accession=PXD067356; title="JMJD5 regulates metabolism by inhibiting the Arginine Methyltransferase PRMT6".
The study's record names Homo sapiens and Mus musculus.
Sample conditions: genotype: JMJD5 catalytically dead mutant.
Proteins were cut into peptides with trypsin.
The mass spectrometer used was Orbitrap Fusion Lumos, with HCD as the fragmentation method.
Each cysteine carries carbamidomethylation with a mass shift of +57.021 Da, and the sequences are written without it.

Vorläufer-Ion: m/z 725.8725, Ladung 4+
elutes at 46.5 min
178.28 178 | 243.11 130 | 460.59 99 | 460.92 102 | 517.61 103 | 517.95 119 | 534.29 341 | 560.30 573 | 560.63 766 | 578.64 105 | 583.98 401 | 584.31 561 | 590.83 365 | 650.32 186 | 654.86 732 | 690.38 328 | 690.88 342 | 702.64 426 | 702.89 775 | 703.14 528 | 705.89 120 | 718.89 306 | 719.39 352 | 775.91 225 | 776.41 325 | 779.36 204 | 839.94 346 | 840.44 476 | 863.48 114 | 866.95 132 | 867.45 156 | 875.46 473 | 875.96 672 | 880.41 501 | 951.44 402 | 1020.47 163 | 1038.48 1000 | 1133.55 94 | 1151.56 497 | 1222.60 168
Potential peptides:
1. HQQRSIIGFLQAGNQALSATECTLEK: 0.99
Modifications: only the fixed ones | Formula: C123H202N38O41S | Monoisotopic mass: 2899.4610 Da | Share of listed intensity explained: 85%
What each peak is: {"243.11": "internal-NQ", "460.59": "b12+++", "460.92": "b12+++ iso1", "517.61": "b14+++", "517.95": "b14+++ iso1", "534.29": "b9++", "560.30": "b15+++", "560.63": "b15+++ iso1", "583.98": "b16+++", "584.31": "b16+++ iso1", "590.83": "b10++", "650.32": "y5", "654.86": "b11++", "690.38": "b12++", "690.88": "b12++ iso1", "718.89": "b13++", "719.39": "b13++ iso1", "775.91": "b14++", "776.41": "b14++ iso1", "779.36": "y6", "839.94": "b15++", "840.44": "b15++ iso1", "863.48": "b7", "866.95": "b16-NH3++", "867.45": "b16-NH3++ iso1", "875.46": "b16++", "875.96": "b16++ iso1", "880.41": "y7", "951.44": "y8", "1020.47": "y9-H2O", "1038.48": "y9", "1133.55": "y10-H2O", "1151.56": "y10", "1222.60": "y11"}